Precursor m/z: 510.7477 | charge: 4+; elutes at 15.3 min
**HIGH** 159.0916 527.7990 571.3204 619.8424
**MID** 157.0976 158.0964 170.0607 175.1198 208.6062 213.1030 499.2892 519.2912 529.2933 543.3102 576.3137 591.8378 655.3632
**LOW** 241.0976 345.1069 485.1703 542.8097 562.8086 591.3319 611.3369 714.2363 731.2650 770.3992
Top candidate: WAEDGGDAPSPSK[Carbamidomethyl]RPWAR (prob. 0.35)
Measured neutral mass: 2038.962 Da
Labelled peaks:
619.8424	y10^2
527.7990	y8^2
571.3204	y9^2
159.0916	immonium W
655.3632	y11^2
529.2933	y4
175.1198	y1
519.2912	y8-17^2
611.3369	y10-17^2
731.2650	b7
562.8086	y9-17^2
345.1069	int(DGGD)

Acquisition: Sampled organism(s): Homo sapiens. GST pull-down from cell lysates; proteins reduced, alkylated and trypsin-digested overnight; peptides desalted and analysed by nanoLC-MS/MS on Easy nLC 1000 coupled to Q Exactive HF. Digestion protease: trypsin. Fragmentation technique: HCD.